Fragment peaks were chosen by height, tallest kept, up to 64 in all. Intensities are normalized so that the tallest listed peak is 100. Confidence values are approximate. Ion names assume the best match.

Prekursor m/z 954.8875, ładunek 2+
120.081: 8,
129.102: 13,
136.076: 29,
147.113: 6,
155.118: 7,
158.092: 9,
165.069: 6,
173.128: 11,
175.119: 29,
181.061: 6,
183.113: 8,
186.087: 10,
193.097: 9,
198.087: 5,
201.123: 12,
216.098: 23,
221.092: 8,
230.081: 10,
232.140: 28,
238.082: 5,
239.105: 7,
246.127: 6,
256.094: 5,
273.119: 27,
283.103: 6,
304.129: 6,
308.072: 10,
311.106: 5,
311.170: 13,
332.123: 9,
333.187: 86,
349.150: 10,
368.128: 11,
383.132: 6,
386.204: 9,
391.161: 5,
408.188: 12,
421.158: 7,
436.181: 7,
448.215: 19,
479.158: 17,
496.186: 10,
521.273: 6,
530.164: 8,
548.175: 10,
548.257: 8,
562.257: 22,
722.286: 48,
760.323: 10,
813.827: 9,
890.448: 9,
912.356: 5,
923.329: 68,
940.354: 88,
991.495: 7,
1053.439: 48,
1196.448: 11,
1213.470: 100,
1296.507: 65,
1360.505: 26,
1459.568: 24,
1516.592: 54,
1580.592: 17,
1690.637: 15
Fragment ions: 175.119 = y(1) +R | 232.140 = y(2) +G | 333.187 = y(3) +T | 448.215 = y(4) +D | 562.257 = y(5) +N | 722.286 = y(6) +C[Carbamidomethyl] | 940.354 = y(7) +W[Dioxidation] | 1053.439 = y(8) +I | 1213.470 = y(9) +C[Carbamidomethyl] | 1360.505 = y(10) +M[Oxidation] | 1580.592 = y(12) +GY | 201.123 = b(2) +IS | 386.204 = b(4) +QG | 158.092 = y(1)-NH3 | 923.329 = y(7)-NH3 | 1196.448 = y(9)-NH3 | 1296.507 = y(10)-CH4SO | 1459.568 = y(11)-CH4SO | 1516.592 = y(12)-CH4SO | 1690.637 = y(13)-H2O | 183.113 = b(2)-H2O | 311.170 = b(3)-H2O | 173.128 = a(2) | 186.087 = internal QG | 193.097 = internal GY-CO | 198.087 = internal SQ-H2O | 216.098 = internal SQ | 221.092 = internal GY | 273.119 = internal SQG | 308.072 = internal M[Oxidation]C[Carbamidomethyl] | 311.106 = internal YM[Oxidation] | 349.150 = internal QGY | 368.128 = internal GYM[Oxidation] | 421.158 = internal M[Oxidation]C[Carbamidomethyl]I | 436.181 = internal SQGY | 496.186 = internal QGYM[Oxidation] | 136.076 = immonium Y
First choice: ISQGYM[Oxidation]C[Carbamidomethyl]IW[Dioxidation]C[Carbamidomethyl]NDTGR
Probability correct: 90%
PTMs: oxidation on M6, carbamidomethylation on C7, dioxidation on W9 and carbamidomethylation on C10
Molecular formula: C77H117N23O28S3
Theoretical neutral mass: 1907.7601 Da
Mass error: +0.2 ppm
Order not fixed by the main ion series: I1-S2

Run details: The study covers Spodoptera frugiperda and Trichoplusia ni. Protease used: trypsin. Note that fragments of known charge are reported as if singly charged.